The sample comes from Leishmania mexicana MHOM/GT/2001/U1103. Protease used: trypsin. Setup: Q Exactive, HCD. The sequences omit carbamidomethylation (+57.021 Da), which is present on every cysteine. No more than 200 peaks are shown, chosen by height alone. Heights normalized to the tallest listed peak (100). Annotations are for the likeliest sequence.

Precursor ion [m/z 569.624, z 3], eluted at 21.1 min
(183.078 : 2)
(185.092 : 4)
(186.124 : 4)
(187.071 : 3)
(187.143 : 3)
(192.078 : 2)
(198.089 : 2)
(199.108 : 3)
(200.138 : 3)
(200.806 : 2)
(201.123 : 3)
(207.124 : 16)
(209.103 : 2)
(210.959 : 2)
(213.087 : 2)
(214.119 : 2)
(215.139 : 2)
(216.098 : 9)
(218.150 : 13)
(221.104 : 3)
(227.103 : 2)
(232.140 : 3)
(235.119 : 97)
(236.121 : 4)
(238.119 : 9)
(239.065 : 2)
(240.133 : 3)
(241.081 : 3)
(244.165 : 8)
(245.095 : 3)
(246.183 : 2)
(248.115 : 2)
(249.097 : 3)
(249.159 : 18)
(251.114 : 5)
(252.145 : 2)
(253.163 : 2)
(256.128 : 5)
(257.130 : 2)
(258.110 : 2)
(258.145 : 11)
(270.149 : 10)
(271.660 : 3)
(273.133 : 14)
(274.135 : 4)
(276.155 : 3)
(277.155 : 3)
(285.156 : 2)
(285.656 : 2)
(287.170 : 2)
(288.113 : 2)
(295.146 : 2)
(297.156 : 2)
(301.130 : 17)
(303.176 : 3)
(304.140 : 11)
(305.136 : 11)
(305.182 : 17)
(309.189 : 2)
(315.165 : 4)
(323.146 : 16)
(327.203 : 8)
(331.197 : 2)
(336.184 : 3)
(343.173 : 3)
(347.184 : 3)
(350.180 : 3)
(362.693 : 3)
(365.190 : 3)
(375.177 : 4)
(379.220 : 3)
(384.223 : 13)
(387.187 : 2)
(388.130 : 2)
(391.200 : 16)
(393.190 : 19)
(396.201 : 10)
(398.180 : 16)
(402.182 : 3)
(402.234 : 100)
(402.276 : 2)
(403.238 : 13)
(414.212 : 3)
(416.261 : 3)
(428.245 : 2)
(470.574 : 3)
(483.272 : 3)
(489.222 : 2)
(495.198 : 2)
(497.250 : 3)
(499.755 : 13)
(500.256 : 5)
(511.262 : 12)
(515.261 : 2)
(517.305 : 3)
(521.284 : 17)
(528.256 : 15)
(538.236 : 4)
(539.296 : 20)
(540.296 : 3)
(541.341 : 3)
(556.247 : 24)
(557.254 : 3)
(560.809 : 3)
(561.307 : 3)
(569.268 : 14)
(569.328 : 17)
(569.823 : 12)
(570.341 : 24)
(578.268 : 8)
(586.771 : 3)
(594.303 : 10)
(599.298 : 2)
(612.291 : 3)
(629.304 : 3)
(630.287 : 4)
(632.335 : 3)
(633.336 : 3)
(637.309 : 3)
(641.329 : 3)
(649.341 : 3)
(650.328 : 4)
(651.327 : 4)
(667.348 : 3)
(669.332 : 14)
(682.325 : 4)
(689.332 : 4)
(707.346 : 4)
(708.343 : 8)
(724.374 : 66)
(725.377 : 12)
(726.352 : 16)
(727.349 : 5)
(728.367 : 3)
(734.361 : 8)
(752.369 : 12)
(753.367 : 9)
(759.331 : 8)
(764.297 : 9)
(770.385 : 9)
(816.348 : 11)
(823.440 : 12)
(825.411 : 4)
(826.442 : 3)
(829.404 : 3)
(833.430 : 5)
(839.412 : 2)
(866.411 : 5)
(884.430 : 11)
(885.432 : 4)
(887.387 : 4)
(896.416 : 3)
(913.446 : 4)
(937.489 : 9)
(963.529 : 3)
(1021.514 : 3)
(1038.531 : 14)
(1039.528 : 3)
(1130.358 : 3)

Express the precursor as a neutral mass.
Multiplying (m/z − 1.00728) by 3 gives a neutral mass of 1705.850 Da.

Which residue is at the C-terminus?
Lysine, written K.

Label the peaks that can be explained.
218.150 y2
305.182 y3
402.234 y4
539.296 y5
270.149 y5^2
667.348 y6
724.374 y7
362.693 y7^2
823.440 y8
937.489 y9
1038.531 y10
256.128 b3
393.190 b4
556.247 b5
669.332 b6
770.385 b7
884.430 b8
200.138 y2-18
201.123 y2-17
287.170 y3-18
384.223 y4-18
521.284 y5-18
649.341 y6-18
650.328 y6-17
707.346 y7-17
1021.514 y10-17
511.262 y10-17^2
238.119 b3-18
375.177 b4-18
538.236 b5-18
752.369 b7-18
866.411 b8-18
365.190 a4
528.256 a5
185.092 internal SP
186.124 internal NV-28
187.143 internal IT-28
198.089 internal TN-18
207.124 internal PH-28
214.119 internal NV
215.139 internal IT
216.098 internal TN
235.119 internal PH
249.159 internal YI-28
273.133 internal HY-28
277.155 internal YI
285.156 internal VGQ
297.156 internal TNV-18
301.130 internal HY
315.165 internal TNV
323.146 internal GQH
398.180 internal PHY
414.212 internal HYI
515.261 internal HYIT
726.352 internal PHYITN
236.121 internal PH 13C
274.135 internal HY-28 13C
403.238 y4 13C
540.296 y5 13C
557.254 b5 13C
725.377 y7 13C
753.367 b7-18 13C
885.432 b8 13C
1039.528 y10 13C

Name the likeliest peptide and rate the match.
  ASPHYITNVGQHPSAK | confident

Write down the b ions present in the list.
b3, b4, b5, b6, b7 and b8.